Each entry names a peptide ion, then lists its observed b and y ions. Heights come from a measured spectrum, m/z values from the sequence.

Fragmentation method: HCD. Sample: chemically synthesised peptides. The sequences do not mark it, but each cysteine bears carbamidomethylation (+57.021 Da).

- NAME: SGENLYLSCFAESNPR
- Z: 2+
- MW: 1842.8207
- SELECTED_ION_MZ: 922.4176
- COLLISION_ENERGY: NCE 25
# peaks
145.061 (2) = b2
175.119 (1) = y1
272.172 (20) = y2
274.103 (5) = b3
386.215 (8) = y3
388.146 (14) = b4
473.247 (22) = y4
501.230 (30) = b5
602.289 (13) = y5
664.294 (21) = b6
672.306 (2) = y11^2
673.326 (19) = y6
728.848 (1) = y12^2
777.378 (13) = b7
820.395 (16) = y7
850.391 (1) = y14^2
864.410 (4) = b8
878.902 (1) = y15^2
980.425 (30) = y8
1024.440 (2) = b9
1067.458 (100) = y9
1171.509 (3) = b10
1180.542 (90) = y10
1242.546 (3) = b11
1343.605 (83) = y11
1371.589 (3) = b12
1456.689 (13) = y12
1458.621 (1) = b13
1570.732 (2) = y13
1572.663 (2) = b14
$$$$

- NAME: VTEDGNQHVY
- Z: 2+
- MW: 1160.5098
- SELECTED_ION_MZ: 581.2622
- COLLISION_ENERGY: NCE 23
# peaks
182.081 (11) = y1
201.123 (100) = b2
281.150 (7) = y2
330.166 (6) = b3
359.169 (1) = y6^2
416.683 (1) = y7^2
418.208 (11) = y3
441.191 (12) = b8^2
445.193 (16) = b4
481.204 (37) = y8^2
490.725 (39) = b9^2
502.214 (2) = b5
531.728 (75) = y9^2
546.267 (7) = y4
616.257 (2) = b6
660.310 (6) = y5
717.331 (25) = y6
744.316 (2) = b7
832.358 (45) = y7
881.375 (7) = b8
961.401 (86) = y8
980.443 (4) = b9
1062.449 (27) = y9
$$$$

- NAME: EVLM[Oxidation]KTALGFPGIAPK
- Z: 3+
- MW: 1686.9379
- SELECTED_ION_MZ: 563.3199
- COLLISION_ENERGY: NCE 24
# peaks
147.113 (3) = y1
229.118 (9) = b2
243.158 (1) = y5^2
244.166 (8) = y2
291.684 (71) = y6^2
315.203 (4) = y3
342.202 (2) = b3
359.694 (1) = b6^2
365.218 (11) = y7^2
393.729 (1) = y8^2
395.212 (2) = b7^2
428.287 (1) = y4
450.271 (5) = y9^2
451.754 (3) = b8^2
480.265 (3) = b9^2
485.308 (8) = y5
489.238 (1) = b4
536.313 (2) = y11^2
553.799 (7) = b10^2
582.361 (100) = y6
600.361 (7) = y12^2
630.836 (1) = b12^2
673.879 (12) = y13^2
687.378 (1) = b13^2
718.380 (1) = b6
722.897 (2) = b14^2
729.429 (10) = y7
730.421 (40) = y14^2
771.423 (20) = b15^2
779.955 (1) = y15^2
786.451 (34) = y8
789.417 (6) = b7
899.535 (5) = y9
902.502 (2) = b8
959.523 (5) = b9
970.572 (2) = y10
1071.620 (1) = y11
1106.591 (3) = b10
$$$$

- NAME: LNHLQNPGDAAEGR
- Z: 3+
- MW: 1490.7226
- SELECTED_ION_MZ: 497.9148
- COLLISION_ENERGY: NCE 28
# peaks
175.119 (10) = y1
181.095 (6) = y3^2
232.140 (11) = y2
252.132 (7) = y5^2
360.693 (8) = b6^2
361.183 (29) = y3
365.193 (13) = b3
386.683 (100) = y8^2
409.219 (12) = b7^2
432.220 (45) = y4
437.730 (18) = b8^2
443.704 (7) = y9^2
495.244 (32) = b9^2
503.257 (50) = y5
530.762 (12) = b10^2
606.336 (22) = b5
618.284 (52) = y6
675.306 (33) = y7
689.827 (14) = y13^2
720.379 (52) = b6
772.358 (26) = y8
$$$$

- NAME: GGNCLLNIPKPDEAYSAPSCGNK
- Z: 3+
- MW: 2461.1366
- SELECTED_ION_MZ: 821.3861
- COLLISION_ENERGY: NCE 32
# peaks
115.050 (3) = b2
147.113 (4) = y1
229.093 (15) = b3
261.156 (3) = y2
318.177 (6) = y3
331.650 (10) = y6^2
367.169 (4) = y7^2
389.124 (14) = b4
478.208 (11) = y4
492.216 (1) = y9^2
502.208 (10) = b5
565.240 (8) = y5
615.292 (6) = b6
640.327 (1) = b12^2
662.293 (100) = y6
698.296 (22) = y13^2
729.335 (5) = b7
733.330 (28) = y7
762.343 (12) = y14^2
810.870 (68) = y15^2
820.362 (46) = y8
821.898 (5) = b15^2
842.419 (10) = b8
867.412 (18) = y16^2
924.433 (22) = y17^2
939.472 (1) = b9
980.975 (24) = y18^2
983.425 (21) = y9
1037.517 (11) = y19^2
1054.462 (11) = y10
1117.533 (4) = y20^2
1183.505 (7) = y11
1279.646 (1) = b12
1298.532 (3) = y12
1395.584 (44) = y13
1479.726 (1) = b14
1523.679 (2) = y14
1620.732 (12) = y15
$$$$

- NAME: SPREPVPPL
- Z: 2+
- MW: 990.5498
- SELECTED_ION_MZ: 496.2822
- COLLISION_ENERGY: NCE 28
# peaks
132.102 (1) = y1
185.092 (1) = b2
229.155 (18) = y2
235.622 (1) = b4^2
284.148 (1) = b5^2
326.207 (96) = y3
333.682 (2) = b6^2
341.193 (1) = b3
382.208 (13) = b7^2
430.735 (4) = b8^2
452.766 (1) = y8^2
470.236 (2) = b4
567.289 (2) = b5
666.357 (100) = b6
763.410 (2) = b7
807.472 (1) = y7
$$$$

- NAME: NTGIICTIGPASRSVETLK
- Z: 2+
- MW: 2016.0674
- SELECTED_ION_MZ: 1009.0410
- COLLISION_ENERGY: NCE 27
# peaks
147.113 (7) = y1
216.098 (15) = b2
260.197 (12) = y2
273.119 (32) = b3
361.245 (14) = y3
386.203 (49) = b4
490.287 (10) = y4
499.287 (13) = b5
759.901 (10) = y14^2
816.443 (49) = y15^2
879.446 (14) = b17^2
901.496 (46) = y17^2
952.019 (15) = y18^2
1087.611 (38) = y10
1144.632 (100) = y11
1257.716 (23) = y12
1358.764 (29) = y13
1518.794 (48) = y14
1631.879 (32) = y15
1656.837 (15) = b16
$$$$

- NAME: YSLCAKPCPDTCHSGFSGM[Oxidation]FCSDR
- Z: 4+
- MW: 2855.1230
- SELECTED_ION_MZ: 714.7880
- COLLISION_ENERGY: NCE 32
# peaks
175.119 (62) = y1
251.103 (96) = b2
290.146 (6) = y2
342.642 (14) = y5^2
377.178 (54) = y3
416.160 (3) = y6^2
524.217 (5) = b4
537.209 (78) = y4
675.947 (5) = b18^3
684.277 (100) = y5
702.277 (17) = y12^2
711.934 (7) = y18^3
754.633 (12) = y19^3
778.312 (8) = y20^3
782.292 (8) = y13^2
831.312 (6) = y6
831.655 (27) = y21^3
832.816 (17) = y14^2
839.345 (5) = b14^2
867.855 (5) = b15^2
869.350 (29) = y22^3
888.334 (27) = y7
890.330 (7) = y15^2
898.361 (38) = y23^3
938.856 (46) = y16^2
975.366 (26) = y8
980.433 (5) = b8
1013.416 (11) = b18^2
1018.871 (12) = y17^2
1067.398 (75) = y18^2
1086.934 (6) = b19^2
1122.434 (12) = y9
1131.445 (12) = y19^2
1179.456 (27) = y10
1266.488 (29) = y11
1403.547 (7) = y12
$$$$

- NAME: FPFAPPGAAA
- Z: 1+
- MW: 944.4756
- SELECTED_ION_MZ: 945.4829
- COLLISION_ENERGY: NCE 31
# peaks
161.092 (1) = y2
245.128 (7) = b2
386.203 (14) = y5
392.197 (5) = b3
463.234 (7) = b4
483.256 (100) = y6
554.293 (4) = y7
560.287 (3) = b5
714.361 (1) = b7
785.398 (2) = b8
798.414 (1) = y9
856.435 (1) = b9
$$$$

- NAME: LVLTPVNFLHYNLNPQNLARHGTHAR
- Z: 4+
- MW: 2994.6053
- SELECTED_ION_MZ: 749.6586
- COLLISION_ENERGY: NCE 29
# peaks
175.119 (6) = y1
213.160 (56) = b2
326.244 (12) = b3
427.292 (11) = b4
630.837 (2) = y11^2
678.343 (3) = y6
679.363 (6) = y12^2
736.385 (9) = y13^2
791.741 (10) = y20^3
792.927 (3) = y14^2
824.763 (4) = y21^3
834.444 (3) = y7
849.948 (10) = y15^2
857.114 (100) = y22^3
890.797 (38) = y23^3
917.493 (3) = b24^3
928.492 (50) = y24^3
931.480 (13) = y16^2
961.514 (3) = y25^3
1000.010 (15) = y17^2
1018.565 (3) = y9
1056.552 (8) = y18^2
1187.107 (3) = y20^2
$$$$

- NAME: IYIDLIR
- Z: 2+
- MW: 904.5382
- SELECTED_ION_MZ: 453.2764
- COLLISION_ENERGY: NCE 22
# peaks
175.119 (2) = y1
277.155 (39) = b2
288.203 (2) = y2
315.203 (2) = y5^2
390.239 (2) = b3
396.734 (3) = y6^2
401.287 (5) = y3
505.266 (1) = b4
516.314 (23) = y4
618.350 (1) = b5
629.398 (100) = y5
731.434 (1) = b6
792.461 (30) = y6
$$$$

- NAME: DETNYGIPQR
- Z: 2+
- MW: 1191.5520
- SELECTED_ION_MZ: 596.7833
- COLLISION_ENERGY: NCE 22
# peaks
175.119 (4) = y1
245.077 (14) = b2
303.178 (1) = y2
346.124 (7) = b3
367.203 (1) = y6^2
400.230 (100) = y3
424.225 (1) = y7^2
460.167 (6) = b4
474.749 (11) = y8^2
513.314 (6) = y4
539.270 (1) = y9^2
570.336 (41) = y5
623.231 (15) = b5
680.252 (5) = b6
733.399 (17) = y6
793.336 (16) = b7
847.442 (11) = y7
890.389 (1) = b8
948.490 (10) = y8
1018.448 (1) = b9
$$$$